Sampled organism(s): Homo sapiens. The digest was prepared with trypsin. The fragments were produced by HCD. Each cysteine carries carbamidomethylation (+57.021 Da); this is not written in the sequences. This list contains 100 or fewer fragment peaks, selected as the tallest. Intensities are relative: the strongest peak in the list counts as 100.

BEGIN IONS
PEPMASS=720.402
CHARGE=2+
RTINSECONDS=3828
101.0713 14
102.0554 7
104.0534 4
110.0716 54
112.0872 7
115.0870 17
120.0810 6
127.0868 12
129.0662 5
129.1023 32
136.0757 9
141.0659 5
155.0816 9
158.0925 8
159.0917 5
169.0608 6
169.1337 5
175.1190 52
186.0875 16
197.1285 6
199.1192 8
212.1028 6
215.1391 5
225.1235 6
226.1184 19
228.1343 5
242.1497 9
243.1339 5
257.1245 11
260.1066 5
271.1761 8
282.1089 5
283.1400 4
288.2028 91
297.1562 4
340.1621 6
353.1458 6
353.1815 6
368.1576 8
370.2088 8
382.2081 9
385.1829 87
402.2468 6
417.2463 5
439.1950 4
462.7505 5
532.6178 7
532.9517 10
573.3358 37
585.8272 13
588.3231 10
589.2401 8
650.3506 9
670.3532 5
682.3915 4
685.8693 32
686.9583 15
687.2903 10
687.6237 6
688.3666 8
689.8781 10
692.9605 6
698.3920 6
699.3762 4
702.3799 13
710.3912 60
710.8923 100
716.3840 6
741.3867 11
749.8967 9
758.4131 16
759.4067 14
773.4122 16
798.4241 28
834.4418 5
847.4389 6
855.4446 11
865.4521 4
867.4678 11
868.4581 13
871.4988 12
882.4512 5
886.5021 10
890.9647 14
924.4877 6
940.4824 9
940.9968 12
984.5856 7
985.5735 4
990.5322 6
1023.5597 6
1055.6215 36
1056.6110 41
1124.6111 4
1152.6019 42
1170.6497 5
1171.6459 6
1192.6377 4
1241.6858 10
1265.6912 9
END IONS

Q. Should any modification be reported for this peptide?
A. Yes, it carries carbamylation on the N-terminus.

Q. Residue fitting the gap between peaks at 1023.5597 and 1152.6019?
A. With a residue mass of 129.0426, glutamate (E) matches the gap of 129.0422.

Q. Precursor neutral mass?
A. Neutral mass = 2 × (m/z − 1.00728) = 1438.789 Da.

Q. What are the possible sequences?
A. (+43.01)-RANALLANGVELR [90%]

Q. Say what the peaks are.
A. immonium E = 102.0554, immonium R-NH3 = 112.0872, y1-NH3 = 158.0925, y1 = 175.1190, internal-ANA = 257.1245, y2-NH3 = 271.1761, y2 = 288.2028, internal-ANAL = 370.2088, y3 = 417.2463, b9²⁺ = 462.7505, y5 = 573.3358, y6-NH3 = 670.3532, b6 = 682.3915, y7-NH3 = 741.3867, y7 = 758.4131, b8 = 867.4678, y8 = 871.4988, b9 = 924.4877, y9 = 984.5856, b10 = 1023.5597, y10 = 1055.6215, a11 = 1124.6111, b11 = 1152.6019, b12 = 1265.6912

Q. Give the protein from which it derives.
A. Tumor necrosis factor (TNF, P01375), residues 108 to 120.